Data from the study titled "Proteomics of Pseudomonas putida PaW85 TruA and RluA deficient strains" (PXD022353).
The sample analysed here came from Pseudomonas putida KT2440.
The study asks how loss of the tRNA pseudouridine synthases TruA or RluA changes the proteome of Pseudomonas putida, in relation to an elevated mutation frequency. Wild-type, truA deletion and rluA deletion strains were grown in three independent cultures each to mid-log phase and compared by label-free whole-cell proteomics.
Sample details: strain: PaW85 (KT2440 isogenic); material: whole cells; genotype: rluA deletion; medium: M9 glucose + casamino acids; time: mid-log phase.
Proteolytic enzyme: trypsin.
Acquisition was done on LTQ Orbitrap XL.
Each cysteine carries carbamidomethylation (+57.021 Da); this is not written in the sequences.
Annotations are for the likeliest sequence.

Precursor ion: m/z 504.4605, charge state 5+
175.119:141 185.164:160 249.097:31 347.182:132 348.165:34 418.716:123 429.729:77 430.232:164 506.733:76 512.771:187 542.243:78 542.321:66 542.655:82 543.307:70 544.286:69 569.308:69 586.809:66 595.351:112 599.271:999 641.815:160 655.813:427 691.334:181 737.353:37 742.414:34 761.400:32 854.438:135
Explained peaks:
418.716 → y(8)-H2O^2
506.733 → b(8)^2
512.771 → y(10)^2
542.243 → b(9)^2
569.308 → y(11)^2
599.271 → b(10)^2
655.813 → b(11)^2
691.334 → b(12)^2
854.438 → y(8)
Sequence: VRNNEFDHANLALGIEEAHALGK (confidence 0.90)
Mods: none; Molecular formula: C109H172N34O35; Intensity explained: 61%; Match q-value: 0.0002; Organism: Pseudomonas putida; Neutral mass: 2517.266 Da; Stretches of unproven order: V1-H8, G14-I15, E16-K23